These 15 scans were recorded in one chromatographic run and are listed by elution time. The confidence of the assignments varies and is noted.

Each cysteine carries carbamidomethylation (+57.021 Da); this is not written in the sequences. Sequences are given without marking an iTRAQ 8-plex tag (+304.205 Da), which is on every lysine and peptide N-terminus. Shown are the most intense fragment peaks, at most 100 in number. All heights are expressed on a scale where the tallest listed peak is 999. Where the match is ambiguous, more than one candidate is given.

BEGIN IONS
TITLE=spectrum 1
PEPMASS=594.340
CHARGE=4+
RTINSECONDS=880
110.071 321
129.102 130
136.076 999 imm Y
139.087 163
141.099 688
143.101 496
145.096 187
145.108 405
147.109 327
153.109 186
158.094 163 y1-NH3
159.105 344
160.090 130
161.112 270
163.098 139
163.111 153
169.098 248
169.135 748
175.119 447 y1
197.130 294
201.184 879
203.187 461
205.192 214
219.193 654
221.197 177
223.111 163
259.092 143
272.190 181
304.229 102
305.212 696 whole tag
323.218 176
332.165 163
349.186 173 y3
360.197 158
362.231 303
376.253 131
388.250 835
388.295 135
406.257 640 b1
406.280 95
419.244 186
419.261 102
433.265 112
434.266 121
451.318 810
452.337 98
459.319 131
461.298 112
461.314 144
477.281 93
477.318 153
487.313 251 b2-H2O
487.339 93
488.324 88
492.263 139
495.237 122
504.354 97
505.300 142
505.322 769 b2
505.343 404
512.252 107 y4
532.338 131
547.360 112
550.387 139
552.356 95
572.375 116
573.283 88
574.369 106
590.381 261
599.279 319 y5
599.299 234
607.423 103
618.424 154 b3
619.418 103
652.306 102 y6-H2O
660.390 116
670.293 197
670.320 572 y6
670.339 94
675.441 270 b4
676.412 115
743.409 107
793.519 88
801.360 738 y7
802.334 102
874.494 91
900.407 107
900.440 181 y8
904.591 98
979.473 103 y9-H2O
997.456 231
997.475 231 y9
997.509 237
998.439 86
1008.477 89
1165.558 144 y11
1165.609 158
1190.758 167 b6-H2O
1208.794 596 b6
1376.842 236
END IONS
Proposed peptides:
1. TVIGTKPAPVMASYSSR via the M+1 peak [almost certain, 99%]
Share of listed intensity explained: 32% | Bond coverage: 13 of 16 | Order not fixed by the main ion series: T5-K6, P7-A8

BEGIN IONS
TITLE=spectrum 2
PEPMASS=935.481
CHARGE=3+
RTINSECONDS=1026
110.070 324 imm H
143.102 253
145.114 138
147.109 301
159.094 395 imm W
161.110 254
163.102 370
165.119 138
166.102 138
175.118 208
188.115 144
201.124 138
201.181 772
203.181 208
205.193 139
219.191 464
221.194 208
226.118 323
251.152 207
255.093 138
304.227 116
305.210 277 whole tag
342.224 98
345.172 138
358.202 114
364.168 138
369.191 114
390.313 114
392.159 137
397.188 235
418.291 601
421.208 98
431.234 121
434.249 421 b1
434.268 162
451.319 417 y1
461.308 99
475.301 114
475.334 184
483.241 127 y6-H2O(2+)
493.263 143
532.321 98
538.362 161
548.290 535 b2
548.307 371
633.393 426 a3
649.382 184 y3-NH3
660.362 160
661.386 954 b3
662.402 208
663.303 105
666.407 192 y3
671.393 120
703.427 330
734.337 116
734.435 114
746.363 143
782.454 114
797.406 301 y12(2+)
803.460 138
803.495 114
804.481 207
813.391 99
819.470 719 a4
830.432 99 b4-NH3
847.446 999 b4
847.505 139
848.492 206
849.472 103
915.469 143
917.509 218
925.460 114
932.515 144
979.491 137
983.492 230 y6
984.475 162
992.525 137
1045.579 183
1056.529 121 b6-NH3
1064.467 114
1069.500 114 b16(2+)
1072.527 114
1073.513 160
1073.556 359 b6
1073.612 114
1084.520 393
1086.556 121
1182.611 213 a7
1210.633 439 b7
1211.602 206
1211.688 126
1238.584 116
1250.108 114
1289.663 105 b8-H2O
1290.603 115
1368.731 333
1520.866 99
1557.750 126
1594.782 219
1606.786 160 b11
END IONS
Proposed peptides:
1. ENLWPEHPQGNLTSDDQSK via the M+1 peak [almost certain, 98%]
Share of listed intensity explained: 37% | Bond coverage: 10 of 18 | Order not fixed by the main ion series: P5-E6, P8-N11, L12-T13, S14-D16, Q17-S18

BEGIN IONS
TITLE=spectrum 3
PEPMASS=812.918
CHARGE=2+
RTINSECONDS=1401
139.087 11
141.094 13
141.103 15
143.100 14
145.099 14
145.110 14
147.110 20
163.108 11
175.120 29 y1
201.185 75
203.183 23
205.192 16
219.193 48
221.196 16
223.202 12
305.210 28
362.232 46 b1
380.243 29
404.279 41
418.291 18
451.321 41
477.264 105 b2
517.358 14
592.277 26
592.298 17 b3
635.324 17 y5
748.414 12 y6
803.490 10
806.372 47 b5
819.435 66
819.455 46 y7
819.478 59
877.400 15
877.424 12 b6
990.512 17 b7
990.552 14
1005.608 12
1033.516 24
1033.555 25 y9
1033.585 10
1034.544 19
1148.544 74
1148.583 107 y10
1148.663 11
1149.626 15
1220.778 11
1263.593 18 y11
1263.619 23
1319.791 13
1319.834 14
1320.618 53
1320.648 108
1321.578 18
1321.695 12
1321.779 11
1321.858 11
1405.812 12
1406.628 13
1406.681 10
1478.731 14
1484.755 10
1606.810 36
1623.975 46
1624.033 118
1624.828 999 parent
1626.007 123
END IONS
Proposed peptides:
1. GN(+0.98)DVDAIFNQAR [almost certain, 99%]
Share of listed intensity explained: 50% | Bond coverage: 7 of 11 | Order not fixed by the main ion series: V4-D5, F8-A11

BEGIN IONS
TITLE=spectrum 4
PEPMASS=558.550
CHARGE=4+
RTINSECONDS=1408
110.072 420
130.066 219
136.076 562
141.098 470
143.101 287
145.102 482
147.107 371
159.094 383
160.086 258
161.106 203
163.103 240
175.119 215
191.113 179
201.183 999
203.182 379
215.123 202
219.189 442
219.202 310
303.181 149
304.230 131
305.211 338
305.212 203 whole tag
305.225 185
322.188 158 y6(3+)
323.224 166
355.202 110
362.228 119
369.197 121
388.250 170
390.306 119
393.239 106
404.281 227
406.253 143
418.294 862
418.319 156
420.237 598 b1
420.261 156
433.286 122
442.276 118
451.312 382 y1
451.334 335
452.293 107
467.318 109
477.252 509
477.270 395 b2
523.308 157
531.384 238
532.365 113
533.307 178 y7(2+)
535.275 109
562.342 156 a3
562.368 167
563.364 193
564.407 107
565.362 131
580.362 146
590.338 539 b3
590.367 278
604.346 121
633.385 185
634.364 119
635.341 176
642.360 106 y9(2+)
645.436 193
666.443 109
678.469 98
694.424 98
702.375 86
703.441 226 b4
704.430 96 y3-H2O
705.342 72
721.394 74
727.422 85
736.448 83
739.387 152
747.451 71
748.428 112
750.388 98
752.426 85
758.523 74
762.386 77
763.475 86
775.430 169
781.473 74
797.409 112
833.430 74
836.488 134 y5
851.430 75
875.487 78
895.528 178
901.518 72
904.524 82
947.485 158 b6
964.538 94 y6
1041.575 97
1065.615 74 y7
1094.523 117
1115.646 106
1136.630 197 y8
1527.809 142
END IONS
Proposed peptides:
1. DGILEDFATQGGDRK via the M+1 peak [highly likely, 90%]
Share of listed intensity explained: 18% | Bond coverage: 10 of 14 | Order not fixed by the main ion series: E5-D6, G11-R14

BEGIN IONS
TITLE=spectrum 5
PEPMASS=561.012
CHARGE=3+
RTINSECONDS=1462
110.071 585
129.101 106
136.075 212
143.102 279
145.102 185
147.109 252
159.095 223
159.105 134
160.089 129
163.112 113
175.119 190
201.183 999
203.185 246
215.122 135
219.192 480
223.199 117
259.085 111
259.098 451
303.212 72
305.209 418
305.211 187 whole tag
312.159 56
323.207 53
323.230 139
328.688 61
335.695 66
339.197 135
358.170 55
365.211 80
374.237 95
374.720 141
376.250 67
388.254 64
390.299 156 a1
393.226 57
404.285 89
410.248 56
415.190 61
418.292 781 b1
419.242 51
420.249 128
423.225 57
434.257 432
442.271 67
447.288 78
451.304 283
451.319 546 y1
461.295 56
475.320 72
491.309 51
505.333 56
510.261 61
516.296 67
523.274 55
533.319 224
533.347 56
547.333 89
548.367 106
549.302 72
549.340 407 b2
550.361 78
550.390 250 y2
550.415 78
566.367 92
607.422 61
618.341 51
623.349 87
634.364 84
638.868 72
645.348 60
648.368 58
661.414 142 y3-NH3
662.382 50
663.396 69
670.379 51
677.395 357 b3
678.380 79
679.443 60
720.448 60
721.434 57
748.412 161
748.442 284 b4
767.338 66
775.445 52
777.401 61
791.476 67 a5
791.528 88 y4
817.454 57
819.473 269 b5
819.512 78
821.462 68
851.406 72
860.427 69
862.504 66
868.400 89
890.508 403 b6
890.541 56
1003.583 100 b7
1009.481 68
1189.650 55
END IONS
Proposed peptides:
1. IMQAAALQVK [almost certain, 99%]
Share of listed intensity explained: 27% | Bond coverage: 9 of 9 | Order not fixed by the main ion series: none

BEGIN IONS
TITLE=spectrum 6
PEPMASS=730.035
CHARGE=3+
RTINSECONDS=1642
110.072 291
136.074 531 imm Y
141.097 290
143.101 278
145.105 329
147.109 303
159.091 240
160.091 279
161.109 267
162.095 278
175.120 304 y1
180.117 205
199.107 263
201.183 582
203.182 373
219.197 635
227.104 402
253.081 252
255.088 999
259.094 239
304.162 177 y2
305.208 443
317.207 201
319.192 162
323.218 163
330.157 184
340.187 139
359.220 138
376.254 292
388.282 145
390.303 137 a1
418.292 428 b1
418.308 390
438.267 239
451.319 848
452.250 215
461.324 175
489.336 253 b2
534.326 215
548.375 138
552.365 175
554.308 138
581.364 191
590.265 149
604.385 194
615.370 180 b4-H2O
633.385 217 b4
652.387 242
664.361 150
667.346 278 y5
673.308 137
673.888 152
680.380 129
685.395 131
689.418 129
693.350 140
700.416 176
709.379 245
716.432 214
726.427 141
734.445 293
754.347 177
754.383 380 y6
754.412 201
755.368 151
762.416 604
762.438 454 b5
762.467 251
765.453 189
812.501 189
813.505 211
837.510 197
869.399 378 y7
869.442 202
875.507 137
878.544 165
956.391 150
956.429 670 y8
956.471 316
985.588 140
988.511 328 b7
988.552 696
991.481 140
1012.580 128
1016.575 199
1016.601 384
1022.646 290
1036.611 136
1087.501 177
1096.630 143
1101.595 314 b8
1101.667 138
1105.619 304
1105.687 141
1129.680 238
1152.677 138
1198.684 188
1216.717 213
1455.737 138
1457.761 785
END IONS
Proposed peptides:
1. LAGSEPELMSN(+0.98)SLSYER [more likely than not, 75%]
2. something unlisted [less likely, 25%]

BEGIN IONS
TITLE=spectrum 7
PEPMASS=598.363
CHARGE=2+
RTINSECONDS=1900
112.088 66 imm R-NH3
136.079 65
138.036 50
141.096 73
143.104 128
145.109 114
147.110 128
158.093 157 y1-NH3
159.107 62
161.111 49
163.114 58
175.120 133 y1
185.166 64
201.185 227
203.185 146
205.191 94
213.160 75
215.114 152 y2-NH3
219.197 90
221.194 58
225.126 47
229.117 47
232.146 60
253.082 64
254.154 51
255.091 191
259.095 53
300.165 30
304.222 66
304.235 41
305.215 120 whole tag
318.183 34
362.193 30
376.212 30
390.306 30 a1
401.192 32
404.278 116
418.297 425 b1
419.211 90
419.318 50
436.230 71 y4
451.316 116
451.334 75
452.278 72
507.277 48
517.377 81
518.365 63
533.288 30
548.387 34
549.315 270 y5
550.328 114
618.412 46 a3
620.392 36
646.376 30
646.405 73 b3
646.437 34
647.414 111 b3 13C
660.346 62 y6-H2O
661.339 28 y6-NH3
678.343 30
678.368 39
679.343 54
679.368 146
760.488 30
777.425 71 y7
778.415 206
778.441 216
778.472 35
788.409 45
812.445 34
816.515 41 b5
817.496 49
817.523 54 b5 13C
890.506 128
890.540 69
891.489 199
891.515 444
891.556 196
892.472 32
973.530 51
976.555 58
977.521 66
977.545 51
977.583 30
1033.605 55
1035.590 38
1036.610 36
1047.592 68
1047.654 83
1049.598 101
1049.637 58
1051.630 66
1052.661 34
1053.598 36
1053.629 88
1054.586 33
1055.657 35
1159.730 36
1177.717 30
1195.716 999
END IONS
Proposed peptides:
1. LVELGFGR via the M+1 peak [almost certain, 99%]
Share of listed intensity explained: 21% | Bond coverage: 5 of 7 | Order not fixed by the main ion series: V2-E3, F6-G7

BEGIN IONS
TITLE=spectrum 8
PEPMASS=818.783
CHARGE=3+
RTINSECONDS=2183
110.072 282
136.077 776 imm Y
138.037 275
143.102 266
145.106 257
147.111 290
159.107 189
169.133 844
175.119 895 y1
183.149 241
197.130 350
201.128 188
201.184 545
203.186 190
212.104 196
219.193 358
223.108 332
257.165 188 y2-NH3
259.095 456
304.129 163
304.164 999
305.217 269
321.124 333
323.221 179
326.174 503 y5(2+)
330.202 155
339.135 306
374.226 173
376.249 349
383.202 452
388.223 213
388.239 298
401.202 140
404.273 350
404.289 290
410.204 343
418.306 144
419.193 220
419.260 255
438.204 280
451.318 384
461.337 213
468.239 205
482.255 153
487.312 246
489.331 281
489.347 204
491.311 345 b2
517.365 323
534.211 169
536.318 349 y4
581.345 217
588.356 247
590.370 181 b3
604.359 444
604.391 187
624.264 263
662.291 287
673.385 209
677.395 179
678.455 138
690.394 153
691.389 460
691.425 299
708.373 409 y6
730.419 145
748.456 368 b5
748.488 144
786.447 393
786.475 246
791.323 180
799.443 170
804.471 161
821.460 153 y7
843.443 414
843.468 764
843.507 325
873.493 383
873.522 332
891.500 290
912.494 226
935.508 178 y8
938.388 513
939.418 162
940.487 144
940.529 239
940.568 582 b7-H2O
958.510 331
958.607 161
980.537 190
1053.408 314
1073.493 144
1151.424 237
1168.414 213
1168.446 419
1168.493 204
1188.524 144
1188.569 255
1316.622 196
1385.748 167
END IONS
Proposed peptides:
1. SVVSAPIASGQAFNIGN(+0.98)YVVR [more likely than not, 65%]
2. something unlisted [less likely, 35%]

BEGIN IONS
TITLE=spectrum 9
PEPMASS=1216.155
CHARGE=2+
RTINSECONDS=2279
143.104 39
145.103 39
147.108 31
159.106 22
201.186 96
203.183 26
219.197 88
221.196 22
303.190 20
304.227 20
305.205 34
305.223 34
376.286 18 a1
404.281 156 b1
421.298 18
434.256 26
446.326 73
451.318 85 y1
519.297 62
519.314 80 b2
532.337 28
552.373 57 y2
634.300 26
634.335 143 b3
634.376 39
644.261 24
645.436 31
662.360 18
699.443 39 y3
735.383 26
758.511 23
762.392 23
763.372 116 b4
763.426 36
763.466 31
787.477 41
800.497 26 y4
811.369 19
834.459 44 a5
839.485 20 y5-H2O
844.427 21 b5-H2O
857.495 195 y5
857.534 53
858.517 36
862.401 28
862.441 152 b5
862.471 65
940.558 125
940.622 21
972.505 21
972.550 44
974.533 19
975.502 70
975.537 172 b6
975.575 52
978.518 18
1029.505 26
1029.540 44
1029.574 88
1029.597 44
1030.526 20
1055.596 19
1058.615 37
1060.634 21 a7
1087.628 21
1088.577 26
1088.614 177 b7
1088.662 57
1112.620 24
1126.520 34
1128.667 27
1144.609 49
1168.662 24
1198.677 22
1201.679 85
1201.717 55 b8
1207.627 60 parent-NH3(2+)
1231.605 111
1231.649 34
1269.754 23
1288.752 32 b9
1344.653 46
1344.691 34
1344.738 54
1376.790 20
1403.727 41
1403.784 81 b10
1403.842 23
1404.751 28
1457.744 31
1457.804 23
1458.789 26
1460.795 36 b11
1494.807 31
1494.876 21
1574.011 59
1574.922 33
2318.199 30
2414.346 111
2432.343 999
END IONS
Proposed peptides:
1. VN(+0.98)DEVLLLSDGNGTFTK [almost certain, 99%]
Share of listed intensity explained: 31% | Bond coverage: 16 of 16 | Order not fixed by the main ion series: none

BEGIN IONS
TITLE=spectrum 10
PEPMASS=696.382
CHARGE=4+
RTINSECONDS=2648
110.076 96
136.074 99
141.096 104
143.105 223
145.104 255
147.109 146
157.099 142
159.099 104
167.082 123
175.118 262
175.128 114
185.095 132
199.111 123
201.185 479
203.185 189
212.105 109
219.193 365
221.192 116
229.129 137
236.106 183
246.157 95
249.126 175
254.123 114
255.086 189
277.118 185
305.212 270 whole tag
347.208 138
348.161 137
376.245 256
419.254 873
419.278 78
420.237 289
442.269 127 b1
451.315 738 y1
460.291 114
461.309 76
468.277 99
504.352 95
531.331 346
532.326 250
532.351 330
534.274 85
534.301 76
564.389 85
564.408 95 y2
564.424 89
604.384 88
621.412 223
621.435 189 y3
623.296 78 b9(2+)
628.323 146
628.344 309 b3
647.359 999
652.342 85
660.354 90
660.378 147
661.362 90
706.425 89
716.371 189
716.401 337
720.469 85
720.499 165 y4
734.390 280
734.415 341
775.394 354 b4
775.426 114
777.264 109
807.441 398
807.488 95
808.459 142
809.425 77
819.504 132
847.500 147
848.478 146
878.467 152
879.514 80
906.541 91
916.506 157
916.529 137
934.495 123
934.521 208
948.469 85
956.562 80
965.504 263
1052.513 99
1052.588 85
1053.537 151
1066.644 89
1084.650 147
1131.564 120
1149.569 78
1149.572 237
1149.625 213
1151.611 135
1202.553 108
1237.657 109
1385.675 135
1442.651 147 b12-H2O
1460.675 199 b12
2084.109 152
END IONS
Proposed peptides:
1. HADFPGSNN(+0.98)GTGLFQTIVGLK [about even, 50%]
2. HADFPGSN(+0.98)NGTGLFQTIVGLK [less likely, 20%]
3. something unlisted [less likely, 30%]

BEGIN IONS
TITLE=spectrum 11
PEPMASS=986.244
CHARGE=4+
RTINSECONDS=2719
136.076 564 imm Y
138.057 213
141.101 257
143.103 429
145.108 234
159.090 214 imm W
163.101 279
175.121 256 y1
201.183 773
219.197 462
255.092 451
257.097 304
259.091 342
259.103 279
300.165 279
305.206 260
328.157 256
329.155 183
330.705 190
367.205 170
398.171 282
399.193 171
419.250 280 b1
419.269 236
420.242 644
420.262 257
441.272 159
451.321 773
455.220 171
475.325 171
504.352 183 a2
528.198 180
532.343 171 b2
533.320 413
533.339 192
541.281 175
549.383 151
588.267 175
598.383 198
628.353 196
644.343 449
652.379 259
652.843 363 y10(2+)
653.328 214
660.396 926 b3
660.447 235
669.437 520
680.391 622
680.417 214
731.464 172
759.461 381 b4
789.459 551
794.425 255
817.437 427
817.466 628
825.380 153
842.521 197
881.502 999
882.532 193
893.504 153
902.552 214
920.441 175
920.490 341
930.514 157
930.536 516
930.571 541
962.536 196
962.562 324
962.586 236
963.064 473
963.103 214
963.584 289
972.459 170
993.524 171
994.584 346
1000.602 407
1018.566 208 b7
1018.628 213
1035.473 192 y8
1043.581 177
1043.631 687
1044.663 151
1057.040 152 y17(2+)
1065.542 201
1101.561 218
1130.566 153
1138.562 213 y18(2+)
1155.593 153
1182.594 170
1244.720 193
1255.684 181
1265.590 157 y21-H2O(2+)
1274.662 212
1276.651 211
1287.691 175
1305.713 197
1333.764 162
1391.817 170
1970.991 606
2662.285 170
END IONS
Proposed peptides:
1. NLQVTASYPDGQSYQLSHEVDLRDYLPEWGR via the M+1 peak [highly likely, 85%]
2. something unlisted [less likely, 15%]
Share of listed intensity explained: 14% | Bond coverage: 10 of 30 | Order not fixed by the main ion series: T5-S7, Y8-S13, Q15-D21, L22-R23, D24-G30

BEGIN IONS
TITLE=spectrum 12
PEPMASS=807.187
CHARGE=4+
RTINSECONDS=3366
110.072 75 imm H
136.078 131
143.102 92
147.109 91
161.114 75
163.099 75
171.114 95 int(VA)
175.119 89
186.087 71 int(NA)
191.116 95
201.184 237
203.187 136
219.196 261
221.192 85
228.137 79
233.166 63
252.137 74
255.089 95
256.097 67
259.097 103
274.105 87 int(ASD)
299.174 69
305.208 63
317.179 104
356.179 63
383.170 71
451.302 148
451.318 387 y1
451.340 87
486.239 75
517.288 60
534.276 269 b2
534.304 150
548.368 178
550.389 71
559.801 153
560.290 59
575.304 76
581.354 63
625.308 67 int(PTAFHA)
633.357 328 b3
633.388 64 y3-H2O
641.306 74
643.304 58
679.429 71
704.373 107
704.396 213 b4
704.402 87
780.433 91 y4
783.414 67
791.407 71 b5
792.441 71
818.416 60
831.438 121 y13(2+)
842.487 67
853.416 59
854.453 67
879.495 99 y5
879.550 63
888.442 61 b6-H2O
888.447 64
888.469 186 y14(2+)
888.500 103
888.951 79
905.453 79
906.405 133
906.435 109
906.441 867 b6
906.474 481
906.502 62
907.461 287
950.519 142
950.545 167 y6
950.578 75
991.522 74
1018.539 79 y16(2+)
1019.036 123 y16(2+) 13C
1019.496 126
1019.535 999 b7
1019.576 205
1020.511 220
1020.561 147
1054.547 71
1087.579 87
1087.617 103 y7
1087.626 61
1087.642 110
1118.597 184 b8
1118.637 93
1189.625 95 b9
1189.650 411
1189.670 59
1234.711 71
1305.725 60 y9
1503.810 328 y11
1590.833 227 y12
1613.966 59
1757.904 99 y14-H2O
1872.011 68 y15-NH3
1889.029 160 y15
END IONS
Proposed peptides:
1. NDVASDLVAFLNASPTAFHAVEEAK via the M+1 peak [more likely than not, 80%]
2. NDVASDLVAFLN(+0.98)ASPTAFHAVEEAK [less likely, 20%]

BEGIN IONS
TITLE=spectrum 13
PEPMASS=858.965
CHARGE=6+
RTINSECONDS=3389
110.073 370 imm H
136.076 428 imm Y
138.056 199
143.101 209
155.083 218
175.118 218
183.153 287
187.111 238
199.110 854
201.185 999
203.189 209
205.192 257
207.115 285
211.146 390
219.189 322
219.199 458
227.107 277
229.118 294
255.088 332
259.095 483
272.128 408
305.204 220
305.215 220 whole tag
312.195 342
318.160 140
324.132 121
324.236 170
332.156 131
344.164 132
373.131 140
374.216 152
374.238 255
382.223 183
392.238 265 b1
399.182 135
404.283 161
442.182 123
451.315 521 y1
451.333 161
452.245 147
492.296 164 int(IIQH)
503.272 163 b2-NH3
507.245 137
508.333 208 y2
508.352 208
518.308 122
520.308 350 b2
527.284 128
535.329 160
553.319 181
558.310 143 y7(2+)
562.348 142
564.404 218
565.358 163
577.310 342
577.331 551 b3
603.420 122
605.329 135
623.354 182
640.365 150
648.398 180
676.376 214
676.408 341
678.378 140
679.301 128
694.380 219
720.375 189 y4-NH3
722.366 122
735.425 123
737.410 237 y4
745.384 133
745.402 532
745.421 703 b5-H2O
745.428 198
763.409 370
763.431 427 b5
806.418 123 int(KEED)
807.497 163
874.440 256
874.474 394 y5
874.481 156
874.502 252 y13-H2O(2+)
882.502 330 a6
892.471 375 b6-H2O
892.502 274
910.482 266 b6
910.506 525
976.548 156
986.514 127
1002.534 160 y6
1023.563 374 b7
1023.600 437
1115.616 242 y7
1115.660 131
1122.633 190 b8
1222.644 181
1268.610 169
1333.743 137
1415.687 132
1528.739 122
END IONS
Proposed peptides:
1. SQGVSFLVGDVEASQGAFQYFGLKEEDVPLIIIQHNDGK via the M+1 peak [more likely than not, 75%]
2. SQGVSFLVGDVEASQ(+0.98)GAFQYFGLKEEDVPLIIIQHNDGK [less likely, 5%]
3. SQGVSFLVGDVEASQGAFQ(+0.98)YFGLKEEDVPLIIIQHNDGK [less likely, 5%]

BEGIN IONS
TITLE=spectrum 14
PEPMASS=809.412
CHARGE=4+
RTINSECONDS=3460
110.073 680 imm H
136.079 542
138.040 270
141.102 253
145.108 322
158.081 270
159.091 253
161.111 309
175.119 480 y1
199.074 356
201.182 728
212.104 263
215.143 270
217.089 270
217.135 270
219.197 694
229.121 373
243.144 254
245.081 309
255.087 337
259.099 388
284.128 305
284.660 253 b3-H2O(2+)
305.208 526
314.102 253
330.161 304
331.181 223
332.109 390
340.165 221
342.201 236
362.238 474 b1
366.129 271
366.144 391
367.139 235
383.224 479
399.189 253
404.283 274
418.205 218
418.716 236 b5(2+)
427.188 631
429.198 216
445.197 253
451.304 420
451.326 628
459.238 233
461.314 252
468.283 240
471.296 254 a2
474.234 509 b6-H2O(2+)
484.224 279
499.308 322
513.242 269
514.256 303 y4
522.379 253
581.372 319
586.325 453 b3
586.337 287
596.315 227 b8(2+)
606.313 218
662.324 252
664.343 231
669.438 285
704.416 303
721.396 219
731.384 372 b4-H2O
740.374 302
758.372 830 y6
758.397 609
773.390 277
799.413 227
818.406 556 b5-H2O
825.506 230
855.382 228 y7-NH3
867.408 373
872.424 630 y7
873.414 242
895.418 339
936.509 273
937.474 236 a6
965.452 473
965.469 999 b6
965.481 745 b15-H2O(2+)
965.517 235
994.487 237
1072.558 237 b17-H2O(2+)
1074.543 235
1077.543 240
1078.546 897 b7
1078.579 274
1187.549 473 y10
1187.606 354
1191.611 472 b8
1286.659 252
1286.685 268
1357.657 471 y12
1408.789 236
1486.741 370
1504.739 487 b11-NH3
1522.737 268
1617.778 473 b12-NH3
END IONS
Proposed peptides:
1. GHSYSEIINESLIEAVDSLNPFMHAR via the M+1 peak [about even, 50%]
2. GHSYSEIIN(+0.98)ESLIEAVDSLNPFMHAR [about even, 40%]

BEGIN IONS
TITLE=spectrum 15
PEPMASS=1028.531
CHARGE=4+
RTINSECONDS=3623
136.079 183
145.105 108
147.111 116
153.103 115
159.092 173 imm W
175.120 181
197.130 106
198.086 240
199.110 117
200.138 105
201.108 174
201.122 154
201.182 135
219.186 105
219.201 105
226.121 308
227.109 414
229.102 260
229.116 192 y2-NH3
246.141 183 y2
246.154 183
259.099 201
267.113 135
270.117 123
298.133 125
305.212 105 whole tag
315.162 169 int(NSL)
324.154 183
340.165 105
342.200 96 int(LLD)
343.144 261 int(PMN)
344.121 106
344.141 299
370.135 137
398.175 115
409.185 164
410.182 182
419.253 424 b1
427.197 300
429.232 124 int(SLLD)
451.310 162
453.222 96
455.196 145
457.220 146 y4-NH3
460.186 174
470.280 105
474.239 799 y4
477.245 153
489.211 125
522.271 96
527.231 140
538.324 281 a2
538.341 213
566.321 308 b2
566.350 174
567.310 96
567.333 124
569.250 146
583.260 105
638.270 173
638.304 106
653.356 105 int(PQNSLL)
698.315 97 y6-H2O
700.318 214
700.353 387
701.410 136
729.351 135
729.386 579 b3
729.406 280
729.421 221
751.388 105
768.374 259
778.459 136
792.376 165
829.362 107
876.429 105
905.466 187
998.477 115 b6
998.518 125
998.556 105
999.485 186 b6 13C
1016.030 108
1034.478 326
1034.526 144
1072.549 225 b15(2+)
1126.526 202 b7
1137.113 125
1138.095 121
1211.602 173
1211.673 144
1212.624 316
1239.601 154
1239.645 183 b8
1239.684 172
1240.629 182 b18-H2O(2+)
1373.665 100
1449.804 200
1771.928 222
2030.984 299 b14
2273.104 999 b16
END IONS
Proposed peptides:
1. NFYPGDQLPLWHEELEPQNSLLDILGAP(+15.99)EPMNI via the M+1 peak [about even, 50%]
2. NFYPGDQLPLWHEELEPQNSLLDILGAPEPM(+15.99)NI via the M+1 peak [less likely, 20%]
3. NFYPGDQLPLWHEELEP(+15.99)QNSLLDILGAPEPMNI via the M+1 peak [less likely, 15%]
4. something unlisted [less likely, 15%]

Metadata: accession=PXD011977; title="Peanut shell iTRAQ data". Organism of origin: Arachis hypogaea. Recorded for this sample: run type: fraction series; material: shell; extract: high-pH reversed-phase peptide fraction; itraq channels: mixed treatment conditions. Peptides were generated by digestion with trypsin. The peptides were measured on TripleTOF 5600.